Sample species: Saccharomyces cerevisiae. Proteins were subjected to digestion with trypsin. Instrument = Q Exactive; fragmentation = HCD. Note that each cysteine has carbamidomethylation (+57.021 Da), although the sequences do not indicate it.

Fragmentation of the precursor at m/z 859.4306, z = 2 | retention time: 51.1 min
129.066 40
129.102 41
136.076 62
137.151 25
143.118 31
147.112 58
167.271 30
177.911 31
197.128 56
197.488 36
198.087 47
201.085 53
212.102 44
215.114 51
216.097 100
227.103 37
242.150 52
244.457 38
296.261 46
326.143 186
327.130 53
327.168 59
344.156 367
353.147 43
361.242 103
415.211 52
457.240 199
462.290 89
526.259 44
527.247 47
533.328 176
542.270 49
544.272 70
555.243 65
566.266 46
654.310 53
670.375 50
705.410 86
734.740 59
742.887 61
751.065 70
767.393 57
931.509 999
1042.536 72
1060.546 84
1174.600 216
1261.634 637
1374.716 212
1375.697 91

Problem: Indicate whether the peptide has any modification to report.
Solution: No, none to report.

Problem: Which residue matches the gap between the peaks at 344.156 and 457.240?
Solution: Gap 113.084: leucine or isoleucine (L/I), residue mass 113.084.

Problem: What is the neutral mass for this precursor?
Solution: Multiplying (m/z − 1.00728) by 2 gives a neutral mass of 1716.847 Da.

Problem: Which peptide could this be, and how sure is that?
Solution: NTQLSNEPETAATTIK (confidence 99%)

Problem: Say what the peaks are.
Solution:
m/z 129.102: y1-H2O
m/z 147.112: y1
m/z 198.087: b2-H2O
m/z 216.097: b2
m/z 227.103: internal-EP
m/z 242.150: internal-QL
m/z 326.143: b3-H2O
m/z 327.130: b3-NH3
m/z 344.156: b3
m/z 361.242: y3
m/z 457.240: b4
m/z 462.290: y4
m/z 526.259: b5-H2O
m/z 527.247: b5-NH3
m/z 533.328: y5
m/z 544.272: b5
m/z 705.410: y7
m/z 742.887: y14-H2O(2+)
m/z 931.509: y9
m/z 1042.536: y10-H2O
m/z 1060.546: y10
m/z 1174.600: y11
m/z 1261.634: y12
m/z 1374.716: y13

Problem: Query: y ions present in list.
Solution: y1, y3, y4, y5, y7, y9, y10, y11, y12 and y13.

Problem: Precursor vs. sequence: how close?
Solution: From the calculated m/z, 859.4338, an error of -3.7 ppm follows.

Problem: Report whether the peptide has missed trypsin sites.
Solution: No missed cleavages.

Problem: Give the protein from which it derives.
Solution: DUB-associated factor 1 (DUF1, Q99247), residues 54 to 69.